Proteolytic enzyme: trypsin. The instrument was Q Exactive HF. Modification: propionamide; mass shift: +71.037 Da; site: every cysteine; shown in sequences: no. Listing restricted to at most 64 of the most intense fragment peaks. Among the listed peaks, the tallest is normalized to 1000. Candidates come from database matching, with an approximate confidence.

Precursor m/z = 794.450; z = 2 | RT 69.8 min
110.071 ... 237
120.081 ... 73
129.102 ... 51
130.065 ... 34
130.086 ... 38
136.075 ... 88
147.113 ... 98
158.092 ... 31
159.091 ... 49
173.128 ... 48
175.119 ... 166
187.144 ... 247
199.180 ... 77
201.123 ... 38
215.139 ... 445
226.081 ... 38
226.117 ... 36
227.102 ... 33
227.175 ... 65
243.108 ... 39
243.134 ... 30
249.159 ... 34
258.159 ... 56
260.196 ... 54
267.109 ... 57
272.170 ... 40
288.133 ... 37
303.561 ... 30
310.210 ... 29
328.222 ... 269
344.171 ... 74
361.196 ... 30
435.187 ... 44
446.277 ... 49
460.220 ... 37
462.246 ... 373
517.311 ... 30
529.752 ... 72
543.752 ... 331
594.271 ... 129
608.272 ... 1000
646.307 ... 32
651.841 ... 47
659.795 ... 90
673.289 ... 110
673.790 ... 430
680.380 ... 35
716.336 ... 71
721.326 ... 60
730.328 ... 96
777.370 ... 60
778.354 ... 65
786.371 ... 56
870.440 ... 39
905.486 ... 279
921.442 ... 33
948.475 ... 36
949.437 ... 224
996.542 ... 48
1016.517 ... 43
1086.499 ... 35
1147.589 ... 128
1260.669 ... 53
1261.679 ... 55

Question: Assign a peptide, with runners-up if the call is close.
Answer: TLLINQPQYAWLK
Estimated probability: 99%
Other candidates: nothing close

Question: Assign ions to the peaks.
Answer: 147.113 [y1+] | 260.196 [y2+] | 446.277 [y3+] | 517.311 [y4+] | 680.380 [y5+] | 905.486 [y7+] | 1147.589 [y9+] | 1260.669 [y10+] | 215.139 [b2+] | 328.222 [b3+] | 129.102 [y1-H2O+] | 130.086 [y1-NH3+] | 1016.517 [y8-NH3+] | 310.210 [b3-H2O+] | 187.144 [a2+] | 460.220 [int PQYA] | 136.075 [imm Y] | 159.091 [imm W] | 1261.679 [y10+ 13C]

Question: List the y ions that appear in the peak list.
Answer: y1, y2, y3, y4, y5, y7, y9 and y10.

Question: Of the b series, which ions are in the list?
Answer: b2 and b3.

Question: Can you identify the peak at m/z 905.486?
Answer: mz=905.486; ion=y7+; description=the last 7 residues (PQYAWLK), charge 1+

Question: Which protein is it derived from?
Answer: Alpha-aminoadipic semialdehyde dehydrogenase (ALDH7A1, Q2KJC9), residues 31 to 43.